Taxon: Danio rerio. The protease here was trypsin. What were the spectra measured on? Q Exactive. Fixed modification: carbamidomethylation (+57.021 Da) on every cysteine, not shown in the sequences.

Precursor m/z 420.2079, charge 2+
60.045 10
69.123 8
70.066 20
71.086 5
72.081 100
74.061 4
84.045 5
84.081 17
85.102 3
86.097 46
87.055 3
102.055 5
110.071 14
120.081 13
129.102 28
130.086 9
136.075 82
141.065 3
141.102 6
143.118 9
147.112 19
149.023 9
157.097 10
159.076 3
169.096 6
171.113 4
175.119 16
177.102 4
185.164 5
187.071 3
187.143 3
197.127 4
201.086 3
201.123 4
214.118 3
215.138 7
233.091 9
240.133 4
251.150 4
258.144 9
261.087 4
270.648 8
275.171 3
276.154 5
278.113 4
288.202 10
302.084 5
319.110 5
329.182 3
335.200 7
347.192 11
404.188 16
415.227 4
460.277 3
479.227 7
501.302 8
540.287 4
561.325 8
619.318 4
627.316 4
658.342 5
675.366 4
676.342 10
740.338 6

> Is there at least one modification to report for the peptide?
Yes. To be listed: oxidation on M6.

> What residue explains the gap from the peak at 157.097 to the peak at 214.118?
The two peaks differ by 57.021; this matches glycine (G), residue mass 57.021.

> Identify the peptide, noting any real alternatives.
VGGFGM(ox)QK
ID confidence: 99%

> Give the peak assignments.
72.08	immonium V
129.10	a2
147.11	y1
84.08	immonium K-NH3
120.08	immonium F
157.10	b2
676.34	y7-CH4SO
130.09	y1-NH3
258.14	y2-NH3
479.23	y4
740.34	y7
84.05	immonium Q-NH3
619.32	y6-CH4SO
415.23	y4-CH4SO
275.17	y2
214.12	b3
Likely co-fragmented peptide: YNTLAEK [z=2] - y2 276.15, b2 278.11, y3 347.19, y4 460.28, y5 561.33, y6 675.37